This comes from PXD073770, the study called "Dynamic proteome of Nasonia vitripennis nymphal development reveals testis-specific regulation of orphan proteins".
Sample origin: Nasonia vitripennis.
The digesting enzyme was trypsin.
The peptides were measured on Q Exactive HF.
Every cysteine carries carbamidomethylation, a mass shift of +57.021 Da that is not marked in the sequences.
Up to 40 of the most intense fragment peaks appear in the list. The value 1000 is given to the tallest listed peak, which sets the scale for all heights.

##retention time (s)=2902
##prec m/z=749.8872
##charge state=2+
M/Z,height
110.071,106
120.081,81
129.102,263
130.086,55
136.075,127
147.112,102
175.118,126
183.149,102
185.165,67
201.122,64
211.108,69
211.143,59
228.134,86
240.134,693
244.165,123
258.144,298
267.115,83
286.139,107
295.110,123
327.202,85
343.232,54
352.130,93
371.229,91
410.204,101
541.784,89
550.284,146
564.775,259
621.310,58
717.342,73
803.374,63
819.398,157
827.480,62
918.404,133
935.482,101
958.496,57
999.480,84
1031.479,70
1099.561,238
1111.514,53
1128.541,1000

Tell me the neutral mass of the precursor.
1497.760 Da, i.e. (m/z − 1.00728) × 2.

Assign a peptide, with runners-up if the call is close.
GTVIPIDENTHFR, probability 99%

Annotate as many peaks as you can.
175.118	y1
803.374	y6
918.404	y7
1031.479	y8
1128.541	y9
564.775	y9++
621.310	y10++
258.144	b3
371.229	b4
1111.514	y9-NH3
240.134	b3-H2O
343.232	a4
183.149	int(IP-CO)
201.122	int(TV)
211.143	int(IP)
110.071	imm(H)
120.081	imm(F)

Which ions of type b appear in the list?
b3 and b4.